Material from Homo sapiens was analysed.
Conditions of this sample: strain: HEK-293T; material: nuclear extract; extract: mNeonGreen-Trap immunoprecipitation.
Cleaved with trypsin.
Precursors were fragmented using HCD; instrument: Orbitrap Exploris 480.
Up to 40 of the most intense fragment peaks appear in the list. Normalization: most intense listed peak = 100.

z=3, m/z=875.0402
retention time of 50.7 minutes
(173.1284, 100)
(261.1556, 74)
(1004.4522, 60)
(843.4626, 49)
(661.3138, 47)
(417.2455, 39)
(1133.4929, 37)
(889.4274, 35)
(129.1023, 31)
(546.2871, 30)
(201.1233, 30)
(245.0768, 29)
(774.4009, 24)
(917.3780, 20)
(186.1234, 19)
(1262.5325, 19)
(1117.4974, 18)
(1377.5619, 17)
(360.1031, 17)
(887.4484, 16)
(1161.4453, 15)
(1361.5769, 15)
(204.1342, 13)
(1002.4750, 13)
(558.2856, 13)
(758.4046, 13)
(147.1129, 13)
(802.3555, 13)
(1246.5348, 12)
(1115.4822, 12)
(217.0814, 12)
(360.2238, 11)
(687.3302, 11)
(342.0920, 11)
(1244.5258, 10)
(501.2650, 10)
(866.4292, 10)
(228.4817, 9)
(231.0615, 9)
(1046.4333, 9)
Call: SLGKDGSLEDDEDEEDDLDEGVGGK (0.99)
PTMs: none
Molecular formula: C104H163N27O52
Mass error: +1.8 ppm
Share of listed intensity explained: 86%
Bonds covered: 20 of 24
Source protein: General transcription factor 3C polypeptide 1 (GTF3C1, Q12789)
Organism: Homo sapiens
Explained peaks: [(129.1023, "y1-H2O"), (147.1129, "y1"), (173.1284, "a2"), (186.1234, "y2-H2O"), (201.1233, "b2"), (204.1342, "y2"), (217.0814, "int(ED-CO)"), (231.0615, "int(DD)"), (245.0768, "int(ED)"), (261.1556, "y3"), (342.0920, "int(EDD-H2O)"), (360.1031, "int(EDD)"), (360.2238, "y4"), (417.2455, "y5"), (501.2650, "b5"), (546.2871, "y6"), (558.2856, "b6"), (661.3138, "y7"), (758.4046, "b8"), (774.4009, "y8"), (887.4484, "b9"), (889.4274, "y9"), (1002.4750, "b10"), (1004.4522, "y10"), (1115.4822, "y11-H2O"), (1117.4974, "b11"), (1133.4929, "y11"), (1244.5258, "y12-H2O"), (1246.5348, "b12"), (1262.5325, "y12"), (1361.5769, "b13"), (1377.5619, "y13")]